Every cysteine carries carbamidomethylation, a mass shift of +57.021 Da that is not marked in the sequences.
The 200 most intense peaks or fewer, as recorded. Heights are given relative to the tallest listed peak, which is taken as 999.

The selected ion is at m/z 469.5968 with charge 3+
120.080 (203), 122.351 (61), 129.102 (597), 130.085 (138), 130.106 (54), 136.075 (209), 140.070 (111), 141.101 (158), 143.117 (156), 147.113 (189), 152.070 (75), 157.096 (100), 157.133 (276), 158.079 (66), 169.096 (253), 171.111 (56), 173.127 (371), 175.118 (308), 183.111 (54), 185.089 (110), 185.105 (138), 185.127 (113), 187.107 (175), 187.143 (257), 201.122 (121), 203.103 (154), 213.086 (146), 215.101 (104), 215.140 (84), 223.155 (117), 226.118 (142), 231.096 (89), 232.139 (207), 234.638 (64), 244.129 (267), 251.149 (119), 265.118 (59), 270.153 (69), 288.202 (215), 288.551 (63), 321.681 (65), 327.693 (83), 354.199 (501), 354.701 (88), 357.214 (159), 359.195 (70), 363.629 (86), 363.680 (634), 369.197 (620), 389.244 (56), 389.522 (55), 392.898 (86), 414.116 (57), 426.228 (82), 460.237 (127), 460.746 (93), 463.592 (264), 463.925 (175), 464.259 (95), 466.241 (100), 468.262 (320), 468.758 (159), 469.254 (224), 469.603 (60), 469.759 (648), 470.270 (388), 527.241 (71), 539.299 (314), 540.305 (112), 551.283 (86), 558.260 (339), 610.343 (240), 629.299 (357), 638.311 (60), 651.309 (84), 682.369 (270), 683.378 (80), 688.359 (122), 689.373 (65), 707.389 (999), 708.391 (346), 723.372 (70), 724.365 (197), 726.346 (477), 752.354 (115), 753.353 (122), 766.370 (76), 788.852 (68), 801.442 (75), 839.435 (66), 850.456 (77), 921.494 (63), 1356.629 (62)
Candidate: ETIDKIPAAVHGR
Confidence in the match: confident
Mods: none
Precursor error: +0.6 ppm
Protein: BED-type domain-containing protein (znf-207, Q9U3S8)
Position in protein: 60-72
Ions assigned:
y1: 175.12
y2: 232.14
y3: 369.20
y3++: 185.11
y4++: 234.64
y5: 539.30
y5++: 270.15
y6: 610.34
y7: 707.39
y7++: 354.20
y11+++: 392.90
b2: 231.10
b2-H2O: 213.09
b6-H2O: 682.37
b8-H2O: 850.46
b8-NH3++: 426.23
b9-H2O: 921.49
a2: 203.10
p-H2O+++: 463.59
internal IDK: 357.21
y7++ M+1: 354.70
p-H2O+++ M+1: 463.93
p-H2O+++ M+2: 464.26
y5 M+1: 540.31
b6-H2O M+1: 683.38
y7 M+1: 708.39

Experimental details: The analysed material came from Caenorhabditis elegans. Immunoprecipitation-mass spectrometry was used to identify protein components of PGL granules in heat-stressed Caenorhabditis elegans embryos. GFP::PGL-3 was pulled down with GFP-Trap beads from extracts of embryos grown at 26 °C and compared with a GFP-only control pull-down. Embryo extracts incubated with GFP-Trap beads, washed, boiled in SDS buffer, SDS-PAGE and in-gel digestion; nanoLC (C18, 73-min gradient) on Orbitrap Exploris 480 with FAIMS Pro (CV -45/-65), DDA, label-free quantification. Experimental condition: material: embryos; treatment: heat stress (26 °C); extract: GFP-Trap immunoprecipitation. Cleavage enzyme: trypsin. Which instrument and fragmentation? Orbitrap Exploris 480 and HCD.